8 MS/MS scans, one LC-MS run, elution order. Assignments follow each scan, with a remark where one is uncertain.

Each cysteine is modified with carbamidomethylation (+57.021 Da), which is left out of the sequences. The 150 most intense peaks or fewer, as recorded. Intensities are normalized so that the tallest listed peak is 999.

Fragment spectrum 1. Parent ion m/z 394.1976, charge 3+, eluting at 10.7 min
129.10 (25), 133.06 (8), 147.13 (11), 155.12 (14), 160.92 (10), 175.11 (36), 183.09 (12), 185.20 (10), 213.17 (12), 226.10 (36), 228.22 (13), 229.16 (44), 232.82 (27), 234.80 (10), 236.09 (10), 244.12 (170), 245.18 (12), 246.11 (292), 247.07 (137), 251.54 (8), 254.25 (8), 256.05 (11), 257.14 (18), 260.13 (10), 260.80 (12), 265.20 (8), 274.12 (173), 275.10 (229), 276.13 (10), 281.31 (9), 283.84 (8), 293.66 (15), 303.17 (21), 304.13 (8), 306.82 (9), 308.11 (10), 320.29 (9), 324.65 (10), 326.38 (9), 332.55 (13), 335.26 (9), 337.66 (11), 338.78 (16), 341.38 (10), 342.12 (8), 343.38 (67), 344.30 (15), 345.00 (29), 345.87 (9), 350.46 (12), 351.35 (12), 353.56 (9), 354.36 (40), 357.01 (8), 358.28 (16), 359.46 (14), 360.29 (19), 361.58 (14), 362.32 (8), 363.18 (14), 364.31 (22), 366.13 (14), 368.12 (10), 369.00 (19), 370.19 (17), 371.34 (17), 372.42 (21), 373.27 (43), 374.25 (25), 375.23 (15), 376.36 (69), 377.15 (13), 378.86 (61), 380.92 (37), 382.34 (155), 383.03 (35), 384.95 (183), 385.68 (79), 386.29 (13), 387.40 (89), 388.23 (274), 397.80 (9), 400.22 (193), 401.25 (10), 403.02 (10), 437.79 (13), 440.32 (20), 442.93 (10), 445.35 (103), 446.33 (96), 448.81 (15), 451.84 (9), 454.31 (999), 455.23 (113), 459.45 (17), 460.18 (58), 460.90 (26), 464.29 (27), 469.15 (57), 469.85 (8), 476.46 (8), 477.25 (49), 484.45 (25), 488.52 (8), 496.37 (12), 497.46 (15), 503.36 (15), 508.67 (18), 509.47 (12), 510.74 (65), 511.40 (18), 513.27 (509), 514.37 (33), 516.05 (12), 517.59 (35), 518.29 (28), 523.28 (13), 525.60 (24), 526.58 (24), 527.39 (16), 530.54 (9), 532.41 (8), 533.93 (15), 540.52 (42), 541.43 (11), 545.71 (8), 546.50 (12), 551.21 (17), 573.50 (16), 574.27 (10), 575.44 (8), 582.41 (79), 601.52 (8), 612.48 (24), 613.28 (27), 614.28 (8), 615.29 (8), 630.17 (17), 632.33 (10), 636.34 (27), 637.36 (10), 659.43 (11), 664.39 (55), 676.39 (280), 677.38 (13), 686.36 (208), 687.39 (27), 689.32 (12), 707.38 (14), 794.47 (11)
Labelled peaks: none made
Proposed sequence: unidentified

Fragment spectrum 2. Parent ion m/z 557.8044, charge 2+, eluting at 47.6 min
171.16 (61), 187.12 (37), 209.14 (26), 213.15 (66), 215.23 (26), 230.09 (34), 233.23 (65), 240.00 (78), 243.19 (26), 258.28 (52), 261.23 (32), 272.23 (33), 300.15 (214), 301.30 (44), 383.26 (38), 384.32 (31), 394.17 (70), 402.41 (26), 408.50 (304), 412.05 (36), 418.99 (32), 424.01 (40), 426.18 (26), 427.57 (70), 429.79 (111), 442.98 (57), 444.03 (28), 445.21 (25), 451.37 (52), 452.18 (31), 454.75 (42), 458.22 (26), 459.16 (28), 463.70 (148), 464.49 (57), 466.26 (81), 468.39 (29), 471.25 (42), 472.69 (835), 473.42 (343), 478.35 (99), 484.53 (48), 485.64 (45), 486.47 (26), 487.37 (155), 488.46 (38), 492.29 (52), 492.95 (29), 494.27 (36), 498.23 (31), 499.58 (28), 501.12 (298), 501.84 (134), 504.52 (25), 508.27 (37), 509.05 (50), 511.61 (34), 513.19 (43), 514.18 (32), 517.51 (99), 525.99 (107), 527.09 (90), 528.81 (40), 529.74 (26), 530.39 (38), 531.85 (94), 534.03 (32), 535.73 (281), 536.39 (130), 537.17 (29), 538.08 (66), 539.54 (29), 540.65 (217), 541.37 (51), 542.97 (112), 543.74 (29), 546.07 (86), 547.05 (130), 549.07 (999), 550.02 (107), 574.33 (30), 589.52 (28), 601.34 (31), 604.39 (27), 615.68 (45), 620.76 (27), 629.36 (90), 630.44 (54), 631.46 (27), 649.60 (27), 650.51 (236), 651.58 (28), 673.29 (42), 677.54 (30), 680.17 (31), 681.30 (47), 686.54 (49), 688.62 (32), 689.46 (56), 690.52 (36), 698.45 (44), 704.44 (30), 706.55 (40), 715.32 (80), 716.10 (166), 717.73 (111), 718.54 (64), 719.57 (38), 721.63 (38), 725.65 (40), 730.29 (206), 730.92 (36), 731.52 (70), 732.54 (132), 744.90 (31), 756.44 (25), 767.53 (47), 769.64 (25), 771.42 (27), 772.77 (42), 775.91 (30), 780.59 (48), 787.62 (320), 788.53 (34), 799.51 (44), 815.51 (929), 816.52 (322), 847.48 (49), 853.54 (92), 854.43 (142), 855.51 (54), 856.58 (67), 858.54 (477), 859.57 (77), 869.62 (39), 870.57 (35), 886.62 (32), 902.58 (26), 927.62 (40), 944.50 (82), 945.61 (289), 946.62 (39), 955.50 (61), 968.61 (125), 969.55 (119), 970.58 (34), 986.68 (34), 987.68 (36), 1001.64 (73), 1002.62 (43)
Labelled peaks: 171.16 b2, 272.23 a3, 300.15 b3, 408.50 y7²⁺, 472.69 y8²⁺, 508.27 b5-H2O, 549.07 parent-H2O²⁺, 756.44 b7, 815.51 y7, 816.52 y7 iso1, 944.50 y8, 968.61 b9, 1001.64 y9, 1002.62 y9 iso1
Proposed sequence: LGEPETEIVK
Match confidence: 0.90
Not ruled out: none
Elemental formula: C49H83N11O18
Monoisotopic mass: 1113.5918 Da
Cleavages seen: 5 of 9
Protein: Uncharacterized protein (NWMN_1250, A0A0H3KG93)

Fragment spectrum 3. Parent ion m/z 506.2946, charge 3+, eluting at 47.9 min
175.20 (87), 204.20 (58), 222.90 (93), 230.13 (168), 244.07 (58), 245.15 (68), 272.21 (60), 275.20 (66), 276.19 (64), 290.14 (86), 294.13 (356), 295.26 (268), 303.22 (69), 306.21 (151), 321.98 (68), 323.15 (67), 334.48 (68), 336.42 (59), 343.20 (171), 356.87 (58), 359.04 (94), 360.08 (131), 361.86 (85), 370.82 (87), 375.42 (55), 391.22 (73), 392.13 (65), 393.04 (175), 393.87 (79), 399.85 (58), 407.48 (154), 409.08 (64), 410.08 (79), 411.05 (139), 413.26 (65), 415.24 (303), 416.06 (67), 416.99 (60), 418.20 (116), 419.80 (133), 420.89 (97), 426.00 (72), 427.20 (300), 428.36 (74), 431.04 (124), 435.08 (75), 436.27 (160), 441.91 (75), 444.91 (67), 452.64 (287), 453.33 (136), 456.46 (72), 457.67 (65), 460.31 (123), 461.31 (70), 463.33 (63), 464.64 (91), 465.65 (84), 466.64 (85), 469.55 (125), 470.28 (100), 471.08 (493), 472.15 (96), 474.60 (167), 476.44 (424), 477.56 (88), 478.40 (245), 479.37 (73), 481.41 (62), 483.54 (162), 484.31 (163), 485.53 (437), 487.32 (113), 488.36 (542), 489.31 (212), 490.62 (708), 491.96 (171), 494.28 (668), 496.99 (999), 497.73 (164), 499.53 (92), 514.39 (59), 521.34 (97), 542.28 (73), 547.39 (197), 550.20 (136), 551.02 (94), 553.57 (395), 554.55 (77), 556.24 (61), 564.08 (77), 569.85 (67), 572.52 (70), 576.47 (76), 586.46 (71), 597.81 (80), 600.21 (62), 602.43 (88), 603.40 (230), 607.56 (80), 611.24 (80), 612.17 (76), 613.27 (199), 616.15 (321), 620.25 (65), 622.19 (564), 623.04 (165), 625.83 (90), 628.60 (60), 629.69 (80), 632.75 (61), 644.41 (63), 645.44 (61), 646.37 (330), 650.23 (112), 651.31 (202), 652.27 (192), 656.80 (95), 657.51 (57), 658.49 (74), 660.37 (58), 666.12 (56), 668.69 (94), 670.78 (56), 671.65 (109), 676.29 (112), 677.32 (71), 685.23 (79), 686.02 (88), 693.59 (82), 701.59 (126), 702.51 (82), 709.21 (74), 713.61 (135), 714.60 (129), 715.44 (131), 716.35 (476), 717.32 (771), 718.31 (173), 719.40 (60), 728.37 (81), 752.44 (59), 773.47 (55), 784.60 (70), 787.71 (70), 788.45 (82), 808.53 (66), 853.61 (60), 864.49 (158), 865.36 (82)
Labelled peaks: none made
Proposed sequence: unassigned

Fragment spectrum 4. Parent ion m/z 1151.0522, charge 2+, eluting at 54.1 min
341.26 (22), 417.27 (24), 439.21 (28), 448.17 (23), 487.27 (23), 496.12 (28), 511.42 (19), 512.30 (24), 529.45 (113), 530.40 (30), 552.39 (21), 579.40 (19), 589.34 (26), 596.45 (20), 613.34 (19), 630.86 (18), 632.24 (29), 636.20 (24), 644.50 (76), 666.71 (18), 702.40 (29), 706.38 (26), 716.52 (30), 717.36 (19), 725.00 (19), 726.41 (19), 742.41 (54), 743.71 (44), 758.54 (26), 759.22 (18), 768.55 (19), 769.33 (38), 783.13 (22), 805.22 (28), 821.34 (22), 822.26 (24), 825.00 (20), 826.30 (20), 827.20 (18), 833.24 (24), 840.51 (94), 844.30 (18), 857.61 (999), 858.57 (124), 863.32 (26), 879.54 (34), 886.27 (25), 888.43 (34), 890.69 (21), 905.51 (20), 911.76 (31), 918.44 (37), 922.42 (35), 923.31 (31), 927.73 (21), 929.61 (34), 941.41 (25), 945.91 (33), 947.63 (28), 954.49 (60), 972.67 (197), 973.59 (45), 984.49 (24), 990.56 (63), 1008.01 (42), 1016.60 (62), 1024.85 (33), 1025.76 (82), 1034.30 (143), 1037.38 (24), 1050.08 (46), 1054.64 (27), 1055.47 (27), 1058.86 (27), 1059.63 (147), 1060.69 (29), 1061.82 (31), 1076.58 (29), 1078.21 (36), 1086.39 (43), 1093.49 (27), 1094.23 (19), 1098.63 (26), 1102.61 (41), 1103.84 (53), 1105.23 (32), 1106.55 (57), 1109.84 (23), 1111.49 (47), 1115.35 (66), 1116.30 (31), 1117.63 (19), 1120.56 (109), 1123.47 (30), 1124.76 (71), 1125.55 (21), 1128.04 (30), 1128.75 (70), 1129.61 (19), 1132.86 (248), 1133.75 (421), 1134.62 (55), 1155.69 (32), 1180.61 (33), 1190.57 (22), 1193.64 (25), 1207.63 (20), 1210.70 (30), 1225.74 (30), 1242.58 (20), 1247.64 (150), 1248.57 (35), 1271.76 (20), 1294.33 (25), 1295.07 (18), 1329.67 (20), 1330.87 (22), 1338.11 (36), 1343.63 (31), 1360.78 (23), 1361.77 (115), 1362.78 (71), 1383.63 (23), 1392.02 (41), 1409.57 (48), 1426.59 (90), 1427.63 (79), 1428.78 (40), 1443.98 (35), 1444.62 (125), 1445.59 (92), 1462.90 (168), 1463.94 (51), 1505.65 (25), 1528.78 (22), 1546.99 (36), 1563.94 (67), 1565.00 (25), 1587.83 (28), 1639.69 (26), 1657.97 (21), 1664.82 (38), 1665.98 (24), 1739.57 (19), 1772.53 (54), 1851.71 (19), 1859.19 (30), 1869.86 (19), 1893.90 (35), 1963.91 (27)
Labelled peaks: none made
Proposed sequence: not identified

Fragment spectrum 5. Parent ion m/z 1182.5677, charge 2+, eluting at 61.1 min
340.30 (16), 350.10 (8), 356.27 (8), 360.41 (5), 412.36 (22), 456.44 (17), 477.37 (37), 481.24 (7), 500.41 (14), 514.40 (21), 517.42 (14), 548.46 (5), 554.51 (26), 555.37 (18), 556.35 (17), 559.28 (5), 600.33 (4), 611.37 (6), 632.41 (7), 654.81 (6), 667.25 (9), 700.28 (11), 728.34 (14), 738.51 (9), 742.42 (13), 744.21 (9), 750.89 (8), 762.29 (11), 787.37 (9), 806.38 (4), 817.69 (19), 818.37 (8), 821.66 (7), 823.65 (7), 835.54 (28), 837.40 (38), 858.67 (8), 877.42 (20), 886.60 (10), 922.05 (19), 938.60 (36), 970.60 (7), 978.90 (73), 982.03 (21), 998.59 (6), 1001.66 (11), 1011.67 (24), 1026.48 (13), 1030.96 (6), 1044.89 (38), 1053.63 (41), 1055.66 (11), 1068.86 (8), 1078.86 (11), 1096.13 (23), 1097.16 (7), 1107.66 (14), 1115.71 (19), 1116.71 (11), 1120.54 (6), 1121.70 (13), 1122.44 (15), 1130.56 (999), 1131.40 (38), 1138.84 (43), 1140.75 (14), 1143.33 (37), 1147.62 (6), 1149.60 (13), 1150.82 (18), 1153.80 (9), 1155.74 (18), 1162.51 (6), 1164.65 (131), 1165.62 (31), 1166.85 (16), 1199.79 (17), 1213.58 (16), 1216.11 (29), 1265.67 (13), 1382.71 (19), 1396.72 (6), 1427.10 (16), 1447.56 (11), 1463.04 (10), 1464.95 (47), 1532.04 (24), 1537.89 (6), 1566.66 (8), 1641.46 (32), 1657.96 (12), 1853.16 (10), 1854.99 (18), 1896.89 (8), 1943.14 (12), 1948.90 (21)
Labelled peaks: none made
Proposed sequence: unassigned

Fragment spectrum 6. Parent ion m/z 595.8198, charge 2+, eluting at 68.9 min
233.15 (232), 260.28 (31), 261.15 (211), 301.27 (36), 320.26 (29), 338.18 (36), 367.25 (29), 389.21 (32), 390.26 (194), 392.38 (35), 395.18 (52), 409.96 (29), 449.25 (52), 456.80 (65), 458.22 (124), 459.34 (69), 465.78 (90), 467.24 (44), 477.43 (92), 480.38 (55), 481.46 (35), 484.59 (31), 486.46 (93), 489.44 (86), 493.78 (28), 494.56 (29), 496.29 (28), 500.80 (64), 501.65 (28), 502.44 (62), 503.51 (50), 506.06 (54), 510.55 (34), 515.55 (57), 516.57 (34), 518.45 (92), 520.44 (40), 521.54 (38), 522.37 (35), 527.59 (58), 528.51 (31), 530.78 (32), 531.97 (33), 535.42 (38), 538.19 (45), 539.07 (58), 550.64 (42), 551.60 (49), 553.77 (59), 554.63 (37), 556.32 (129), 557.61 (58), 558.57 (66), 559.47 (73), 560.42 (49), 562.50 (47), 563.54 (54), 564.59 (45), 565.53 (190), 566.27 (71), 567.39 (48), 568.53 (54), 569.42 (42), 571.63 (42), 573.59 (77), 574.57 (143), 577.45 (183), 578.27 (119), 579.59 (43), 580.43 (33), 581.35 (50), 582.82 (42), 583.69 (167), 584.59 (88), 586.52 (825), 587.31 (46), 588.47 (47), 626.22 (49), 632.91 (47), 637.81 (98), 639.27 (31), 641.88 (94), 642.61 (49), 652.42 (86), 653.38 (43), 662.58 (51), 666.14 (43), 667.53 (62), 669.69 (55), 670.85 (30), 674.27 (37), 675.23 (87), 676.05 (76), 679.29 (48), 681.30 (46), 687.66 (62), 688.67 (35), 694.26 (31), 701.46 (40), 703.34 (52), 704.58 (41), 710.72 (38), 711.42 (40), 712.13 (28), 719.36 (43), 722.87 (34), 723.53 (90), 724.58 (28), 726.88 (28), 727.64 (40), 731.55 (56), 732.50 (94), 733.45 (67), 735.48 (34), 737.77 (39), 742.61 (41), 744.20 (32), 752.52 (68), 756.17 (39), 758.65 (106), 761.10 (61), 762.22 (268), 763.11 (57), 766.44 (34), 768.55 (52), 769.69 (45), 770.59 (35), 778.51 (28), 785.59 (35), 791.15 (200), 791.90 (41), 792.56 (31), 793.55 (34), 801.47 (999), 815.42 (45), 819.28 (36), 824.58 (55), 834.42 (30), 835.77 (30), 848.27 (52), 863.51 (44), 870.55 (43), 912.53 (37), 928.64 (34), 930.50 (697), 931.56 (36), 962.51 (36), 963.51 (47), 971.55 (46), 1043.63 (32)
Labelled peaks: 233.15 a2, 260.28 y2, 261.15 b2, 389.21 y3, 390.26 b3, 465.78 y8²⁺, 518.45 y4, 556.32 b5-H2O, 586.52 parent-H2O²⁺, 801.47 y7, 912.53 y8-H2O, 930.50 y8, 1043.63 y9
Proposed sequence: FIEPSVEEIK
Match confidence: 0.40
Not ruled out: anything else (prob. 0.60)

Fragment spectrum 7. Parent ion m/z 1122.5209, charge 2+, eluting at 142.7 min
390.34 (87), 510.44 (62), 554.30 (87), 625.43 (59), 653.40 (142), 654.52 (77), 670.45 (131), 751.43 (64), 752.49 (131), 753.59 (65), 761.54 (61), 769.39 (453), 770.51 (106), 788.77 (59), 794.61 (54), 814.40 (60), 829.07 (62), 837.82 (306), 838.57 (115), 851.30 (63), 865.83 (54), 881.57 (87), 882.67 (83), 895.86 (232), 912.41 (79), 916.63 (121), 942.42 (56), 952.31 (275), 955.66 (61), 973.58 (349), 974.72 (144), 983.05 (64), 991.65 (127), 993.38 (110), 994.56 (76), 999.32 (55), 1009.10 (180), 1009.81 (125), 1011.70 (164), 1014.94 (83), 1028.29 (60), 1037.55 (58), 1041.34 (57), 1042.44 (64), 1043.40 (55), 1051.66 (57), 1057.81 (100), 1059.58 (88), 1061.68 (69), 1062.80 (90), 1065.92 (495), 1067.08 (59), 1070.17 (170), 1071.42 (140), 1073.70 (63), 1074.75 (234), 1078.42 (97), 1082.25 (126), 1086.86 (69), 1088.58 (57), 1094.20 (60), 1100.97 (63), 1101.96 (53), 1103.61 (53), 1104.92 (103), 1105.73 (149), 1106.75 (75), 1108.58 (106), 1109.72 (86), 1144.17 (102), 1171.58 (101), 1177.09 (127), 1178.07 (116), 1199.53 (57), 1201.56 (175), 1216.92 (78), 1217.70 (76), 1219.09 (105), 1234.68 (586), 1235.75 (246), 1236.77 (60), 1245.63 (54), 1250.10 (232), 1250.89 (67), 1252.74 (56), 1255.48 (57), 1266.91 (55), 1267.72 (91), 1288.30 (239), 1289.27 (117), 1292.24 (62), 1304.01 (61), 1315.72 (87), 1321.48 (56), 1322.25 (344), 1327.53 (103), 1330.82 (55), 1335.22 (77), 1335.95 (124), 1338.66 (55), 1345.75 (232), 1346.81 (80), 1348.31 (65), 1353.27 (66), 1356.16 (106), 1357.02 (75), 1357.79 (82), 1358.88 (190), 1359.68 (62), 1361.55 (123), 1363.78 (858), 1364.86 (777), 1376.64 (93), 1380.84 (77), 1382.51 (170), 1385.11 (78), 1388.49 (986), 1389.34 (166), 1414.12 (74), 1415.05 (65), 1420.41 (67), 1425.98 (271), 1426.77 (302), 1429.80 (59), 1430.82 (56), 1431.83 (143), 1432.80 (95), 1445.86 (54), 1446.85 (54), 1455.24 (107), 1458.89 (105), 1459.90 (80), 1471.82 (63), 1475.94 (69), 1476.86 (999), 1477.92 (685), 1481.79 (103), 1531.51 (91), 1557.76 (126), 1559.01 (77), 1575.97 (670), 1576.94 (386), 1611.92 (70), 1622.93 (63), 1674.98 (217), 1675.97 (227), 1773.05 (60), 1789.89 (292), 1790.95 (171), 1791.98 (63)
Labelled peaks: none made
Proposed sequence: no peptide assigned

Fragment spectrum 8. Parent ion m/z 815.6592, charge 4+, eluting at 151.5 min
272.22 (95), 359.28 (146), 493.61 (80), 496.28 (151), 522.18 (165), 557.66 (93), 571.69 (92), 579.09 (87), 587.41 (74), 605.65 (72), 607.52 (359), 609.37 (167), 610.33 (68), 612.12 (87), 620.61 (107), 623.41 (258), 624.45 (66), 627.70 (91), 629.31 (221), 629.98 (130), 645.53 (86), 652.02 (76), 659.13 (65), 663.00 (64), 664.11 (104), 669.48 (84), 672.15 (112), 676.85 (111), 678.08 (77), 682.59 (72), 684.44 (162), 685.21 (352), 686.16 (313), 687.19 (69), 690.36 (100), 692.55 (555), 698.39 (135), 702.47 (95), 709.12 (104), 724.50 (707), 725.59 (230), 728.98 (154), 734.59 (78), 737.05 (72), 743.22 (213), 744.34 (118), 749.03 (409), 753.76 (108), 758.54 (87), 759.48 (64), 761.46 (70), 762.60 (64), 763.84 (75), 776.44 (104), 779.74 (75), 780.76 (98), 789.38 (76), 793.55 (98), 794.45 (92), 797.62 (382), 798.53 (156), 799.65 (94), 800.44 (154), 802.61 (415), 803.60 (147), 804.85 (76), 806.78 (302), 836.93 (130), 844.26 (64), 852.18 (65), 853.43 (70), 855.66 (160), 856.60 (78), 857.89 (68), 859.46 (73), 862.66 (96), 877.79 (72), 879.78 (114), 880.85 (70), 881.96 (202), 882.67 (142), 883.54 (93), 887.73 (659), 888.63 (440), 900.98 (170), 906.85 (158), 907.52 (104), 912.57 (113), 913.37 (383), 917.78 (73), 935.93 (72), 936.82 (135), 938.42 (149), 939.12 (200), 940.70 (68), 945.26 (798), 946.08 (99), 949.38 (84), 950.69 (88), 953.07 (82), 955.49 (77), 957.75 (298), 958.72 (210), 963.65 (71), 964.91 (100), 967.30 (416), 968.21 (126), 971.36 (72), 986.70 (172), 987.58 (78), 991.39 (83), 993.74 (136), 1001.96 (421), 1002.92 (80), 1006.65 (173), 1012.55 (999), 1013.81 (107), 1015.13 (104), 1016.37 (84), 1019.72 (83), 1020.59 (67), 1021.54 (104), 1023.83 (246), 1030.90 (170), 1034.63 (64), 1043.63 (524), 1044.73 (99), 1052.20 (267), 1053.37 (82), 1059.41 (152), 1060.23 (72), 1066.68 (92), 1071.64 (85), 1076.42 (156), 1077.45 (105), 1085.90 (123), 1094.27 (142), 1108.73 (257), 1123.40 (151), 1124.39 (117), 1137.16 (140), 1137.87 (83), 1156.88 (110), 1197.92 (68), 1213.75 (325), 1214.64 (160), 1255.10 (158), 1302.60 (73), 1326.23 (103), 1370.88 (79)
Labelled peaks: 272.22 y2, 359.28 y3, 496.28 y4, 579.09 y10²⁺, 607.52 y11²⁺, 609.37 y5, 610.33 y5 iso1, 623.41 b6, 624.45 b6 iso1, 692.55 y13²⁺, 724.50 y6, 725.59 y6 iso1, 749.03 y14²⁺, 806.78 y15²⁺, 881.96 b15²⁺, 887.73 y7 or y16²⁺, 945.26 y17²⁺, 967.30 b17²⁺, 986.70 y8, 987.58 y8 iso1, 1001.96 y18²⁺, 1012.55 y27³⁺, 1023.83 b18²⁺, 1043.63 y9, 1044.73 y9 iso1, 1052.20 b19²⁺, 1059.41 y19²⁺, 1108.73 b20²⁺, 1137.16 b21²⁺, 1213.75 y11, 1214.64 y11 iso1, 1370.88 b12
Proposed sequence: SHGDLIKDFEDINYDLGIGLGVYDIHSPR selected as M+1
Match confidence: 0.90
Not ruled out: none
Elemental formula: C146H220N38O47
Monoisotopic mass: 3257.5993 Da
Cleavages seen: 18 of 28

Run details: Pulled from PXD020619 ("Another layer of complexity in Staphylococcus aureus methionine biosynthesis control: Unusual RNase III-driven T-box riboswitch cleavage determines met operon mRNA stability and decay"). Source species: Staphylococcus aureus subsp. aureus str. Newman. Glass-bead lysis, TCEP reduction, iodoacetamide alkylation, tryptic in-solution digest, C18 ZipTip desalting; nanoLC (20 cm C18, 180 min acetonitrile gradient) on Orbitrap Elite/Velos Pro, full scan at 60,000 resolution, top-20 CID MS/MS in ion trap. Sample conditions: strain: Newman; material: cells; medium: chemically defined medium without methionine; treatment: methionine addition after methionine deprivation; dose: 10 mM methionine; time: 240 min after methionine addition; method: Orbitrap Elite, label-free. The proteins had been digested by trypsin. Method used for fragmentation: CID. Fragment m/z values are accurate only to about 0.5.